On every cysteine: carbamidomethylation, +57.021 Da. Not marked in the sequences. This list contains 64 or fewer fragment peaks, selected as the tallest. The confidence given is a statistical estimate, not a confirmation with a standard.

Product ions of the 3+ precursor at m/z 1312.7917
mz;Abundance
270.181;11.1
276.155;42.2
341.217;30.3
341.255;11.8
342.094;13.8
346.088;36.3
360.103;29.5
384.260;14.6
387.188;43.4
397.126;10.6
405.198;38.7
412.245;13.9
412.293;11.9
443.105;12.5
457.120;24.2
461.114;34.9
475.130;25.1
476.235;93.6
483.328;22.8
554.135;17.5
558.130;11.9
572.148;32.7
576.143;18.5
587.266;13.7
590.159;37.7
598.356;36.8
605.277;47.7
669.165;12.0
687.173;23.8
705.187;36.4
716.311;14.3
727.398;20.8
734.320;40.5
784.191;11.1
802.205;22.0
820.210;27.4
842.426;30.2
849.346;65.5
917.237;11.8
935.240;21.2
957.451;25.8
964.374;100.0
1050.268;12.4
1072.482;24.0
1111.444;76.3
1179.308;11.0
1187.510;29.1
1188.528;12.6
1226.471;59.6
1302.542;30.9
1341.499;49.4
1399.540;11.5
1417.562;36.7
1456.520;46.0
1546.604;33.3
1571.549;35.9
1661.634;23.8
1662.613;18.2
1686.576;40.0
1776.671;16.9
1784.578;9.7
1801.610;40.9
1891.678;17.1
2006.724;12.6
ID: VKLAADEDDDDDDEDDDDEDDDDDDFDDEEAEEK, probability 0.99
Modified residues: none
Monoisotopic mass: 3935.3428 Da
Explained intensity: 76%
Bonds covered: 30 of 33
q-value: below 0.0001
Measured neutral mass: 3935.353 Da
Interpreted peaks:
276.16,y2
405.20,y3
476.24,y4
605.28,y5
734.32,y6
849.35,y7
964.37,y8
1111.44,y9
1226.47,y10
1341.50,y11
1456.52,y12
1571.55,y13
1686.58,y14
1801.61,y15
341.26,b3
412.29,b4
483.33,b5
598.36,b6
727.40,b7
842.43,b8
957.45,b9
1072.48,b10
1187.51,b11
1302.54,b12
1417.56,b13
1546.60,b14
1661.63,b15
1776.67,b16
1891.68,b17
2006.72,b18
387.19,y3-18
587.27,y5-18
716.31,y6-18
1784.58,y15-17
1399.54,b13-18
342.09,int DED-18
346.09,int DDD
360.10,int DED
384.26,int KLAA
461.11,int DDDD
475.13,int DEDD

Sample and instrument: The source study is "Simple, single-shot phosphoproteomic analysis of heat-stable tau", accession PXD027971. Species listed for the study: Macaca mulatta and Rattus norvegicus. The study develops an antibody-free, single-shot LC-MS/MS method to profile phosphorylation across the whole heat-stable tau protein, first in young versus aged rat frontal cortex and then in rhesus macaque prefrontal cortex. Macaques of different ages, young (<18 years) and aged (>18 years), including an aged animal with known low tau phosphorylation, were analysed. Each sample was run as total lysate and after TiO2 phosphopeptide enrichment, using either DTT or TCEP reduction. Sample conditions: material: dorsolateral prefrontal cortex; time: 28.6 years of age; age group: aged; extract: heat-stable fraction, TiO2 phosphopeptide enrichment. Proteolysis: trypsin. Instrument used: Q Exactive.